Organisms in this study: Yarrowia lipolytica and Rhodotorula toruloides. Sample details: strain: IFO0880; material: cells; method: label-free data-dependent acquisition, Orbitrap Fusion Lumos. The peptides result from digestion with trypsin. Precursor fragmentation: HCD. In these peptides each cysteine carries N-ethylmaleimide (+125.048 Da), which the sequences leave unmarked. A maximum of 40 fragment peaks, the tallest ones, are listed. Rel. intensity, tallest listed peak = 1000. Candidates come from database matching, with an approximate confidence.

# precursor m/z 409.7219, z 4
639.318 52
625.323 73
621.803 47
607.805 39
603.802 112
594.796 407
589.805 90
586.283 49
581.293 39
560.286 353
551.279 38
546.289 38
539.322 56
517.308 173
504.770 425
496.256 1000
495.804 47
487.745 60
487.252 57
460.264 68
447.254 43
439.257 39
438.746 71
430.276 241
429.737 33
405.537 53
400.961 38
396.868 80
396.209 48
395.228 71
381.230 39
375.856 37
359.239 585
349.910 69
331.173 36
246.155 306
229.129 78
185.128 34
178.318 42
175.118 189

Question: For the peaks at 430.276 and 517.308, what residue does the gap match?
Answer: That is a gap of 87.032, so it matches serine (S) (residue mass 87.032).

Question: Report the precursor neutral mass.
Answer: That works out to 1634.858 Da: (m/z − 1.00728) × 4.

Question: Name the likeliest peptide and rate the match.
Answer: {"HRRPLESDQSALAR": "99%"}

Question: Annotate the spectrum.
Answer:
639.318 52 b(11)^2
625.323 73 unassigned
621.803 47 unassigned
607.805 39 unassigned
603.802 112 b(10)^2
594.796 407 b(10)-H2O^2
589.805 90 unassigned
586.283 49 unassigned
581.293 39 unassigned
560.286 353 b(9)^2
551.279 38 b(9)-H2O^2
546.289 38 unassigned
539.322 56 unassigned
517.308 173 y(5)
504.770 425 unassigned
496.256 1000 b(8)^2
495.804 47 unassigned
487.745 60 b(8)-NH3^2
487.252 57 b(8)-H2O^2
460.264 68 unassigned
447.254 43 unassigned
439.257 39 unassigned
438.746 71 b(7)^2
430.276 241 y(4)
429.737 33 b(7)-H2O^2
405.537 53 unassigned
400.961 38 unassigned
396.868 80 unassigned
396.209 48 unassigned
395.228 71 b(6)^2
381.230 39 unassigned
375.856 37 unassigned
359.239 585 y(3)
349.910 69 unassigned
331.173 36 b(8)^3
246.155 306 y(2)
229.129 78 y(2)-NH3
185.128 34 AL internal
178.318 42 unassigned
175.118 189 y(1)

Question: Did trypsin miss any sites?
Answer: Missed cleavage count: 1; located after R2.

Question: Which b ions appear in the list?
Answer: b6, b7, b8, b9, b10 and b11.